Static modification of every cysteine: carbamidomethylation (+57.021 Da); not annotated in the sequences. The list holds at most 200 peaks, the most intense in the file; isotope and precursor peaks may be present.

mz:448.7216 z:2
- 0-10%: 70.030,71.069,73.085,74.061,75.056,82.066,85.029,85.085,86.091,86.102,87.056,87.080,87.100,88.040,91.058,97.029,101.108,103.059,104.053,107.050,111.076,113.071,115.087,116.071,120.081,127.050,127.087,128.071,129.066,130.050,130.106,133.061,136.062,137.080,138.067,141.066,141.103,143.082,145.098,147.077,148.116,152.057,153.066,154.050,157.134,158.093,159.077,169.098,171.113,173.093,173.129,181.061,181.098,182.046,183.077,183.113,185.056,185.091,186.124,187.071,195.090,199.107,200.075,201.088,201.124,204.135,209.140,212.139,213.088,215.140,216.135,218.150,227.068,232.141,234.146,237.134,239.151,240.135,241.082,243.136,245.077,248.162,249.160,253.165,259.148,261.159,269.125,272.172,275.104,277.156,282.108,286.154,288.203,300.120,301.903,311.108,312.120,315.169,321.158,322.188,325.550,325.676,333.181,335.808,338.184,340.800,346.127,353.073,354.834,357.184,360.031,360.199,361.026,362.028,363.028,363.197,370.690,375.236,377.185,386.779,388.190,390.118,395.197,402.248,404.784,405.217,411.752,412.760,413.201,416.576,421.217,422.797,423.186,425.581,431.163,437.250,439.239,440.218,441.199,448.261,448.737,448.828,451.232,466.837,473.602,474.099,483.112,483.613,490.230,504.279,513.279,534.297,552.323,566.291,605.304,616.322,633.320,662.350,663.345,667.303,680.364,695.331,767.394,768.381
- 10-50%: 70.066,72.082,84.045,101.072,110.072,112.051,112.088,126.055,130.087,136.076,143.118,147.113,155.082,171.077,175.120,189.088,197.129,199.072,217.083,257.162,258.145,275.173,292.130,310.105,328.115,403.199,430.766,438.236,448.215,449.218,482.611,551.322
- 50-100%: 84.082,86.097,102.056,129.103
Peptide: ESELYQK, 99%
Formula: C39H61N9O15
Theoretical neutral mass: 895.4287 Da
Precursor error: -0.1 ppm
Matched intensity: 46%
Bonds covered: 6 of 6
From protein: DNA polymerase delta catalytic subunit (POLD1, P28340)
Protein positions: 1033-1039
Species: Homo sapiens
Marked peaks: 84.045 -> E-18 immonium, 84.082 -> K-17 immonium, 85.085 -> K-17 immonium isotope, 86.097 -> L/I immonium, 101.072 -> Q immonium, 101.108 -> K immonium, 102.056 -> a1, 103.059 -> a1 isotope, 129.103 -> y1-18, 130.087 -> y1-17, 130.106 -> y1-18 isotope, 136.076 -> Y immonium, 137.080 -> Y immonium isotope, 147.113 -> y1, 148.116 -> y1 isotope, 189.088 -> a2, 199.072 -> b2-18, 200.075 -> b2-18 isotope, 217.083 -> b2, 257.162 -> y2-18, 258.145 -> y2-17, 259.148 -> y2-17 isotope, 275.173 -> y2, 328.115 -> b3-18, 346.127 -> b3, 405.217 -> int(LYQ), 438.236 -> y3, 439.239 -> y3 isotope, 441.199 -> b4-18, 534.297 -> y4-17, 551.322 -> y4, 552.323 -> y4 isotope, 662.350 -> y5-18, 680.364 -> y5, 767.394 -> y6

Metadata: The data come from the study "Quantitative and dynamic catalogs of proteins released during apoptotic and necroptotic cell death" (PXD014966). The sample is from Homo sapiens. Urea denaturation and sonication, DTT reduction, iodoacetamide alkylation, LysC/trypsin overnight digestion, C18 StageTip cleanup; label-free LC-MS/MS on Orbitrap instruments. Experimental condition: time: 3 h; method: label-free. Proteolysis was carried out with trypsin. Tandem mass spectra were obtained by HCD.